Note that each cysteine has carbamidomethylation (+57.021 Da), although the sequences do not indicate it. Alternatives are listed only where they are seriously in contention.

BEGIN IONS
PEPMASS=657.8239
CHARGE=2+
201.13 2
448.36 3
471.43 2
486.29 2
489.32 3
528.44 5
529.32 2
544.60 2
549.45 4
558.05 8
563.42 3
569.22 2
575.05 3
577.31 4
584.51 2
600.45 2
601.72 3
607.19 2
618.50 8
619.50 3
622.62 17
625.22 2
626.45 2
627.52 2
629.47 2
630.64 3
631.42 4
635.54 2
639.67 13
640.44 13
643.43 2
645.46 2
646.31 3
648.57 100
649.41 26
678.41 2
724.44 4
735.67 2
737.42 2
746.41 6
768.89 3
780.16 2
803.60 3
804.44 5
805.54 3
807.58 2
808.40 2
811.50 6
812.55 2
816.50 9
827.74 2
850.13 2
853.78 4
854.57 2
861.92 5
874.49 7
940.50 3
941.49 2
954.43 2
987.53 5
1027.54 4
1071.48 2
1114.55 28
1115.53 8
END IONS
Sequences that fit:
* TVSSESFETSLK | very high, 99%
PTMs: none
Theoretical neutral mass: 1313.6351 Da
Error: -1.4 ppm
Matched intensity: 41%
Cleavages seen: 5 of 11
Protein's organism: Magallana gigas
Measured neutral mass: 1313.633 Da
Stretches of unproven order: T1-V2, S3-E5, T9-K12
Assigned peaks: 648.57 precursor-H2O(2+) | 1114.55 y10 | 1115.53 y10 13C | 811.50 y7 | 577.31 y5 | 724.44 y6 | 448.36 y4 | 486.29 b5-H2O | 812.55 y7 13C | 201.13 b2

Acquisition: Sample: Magallana gigas. Conditions of this sample: material: gill mitochondria; extract: phosphoprotein-enriched mitochondrial proteins. The sample was digested using trypsin. Fragment tolerance: 0.5 m/z.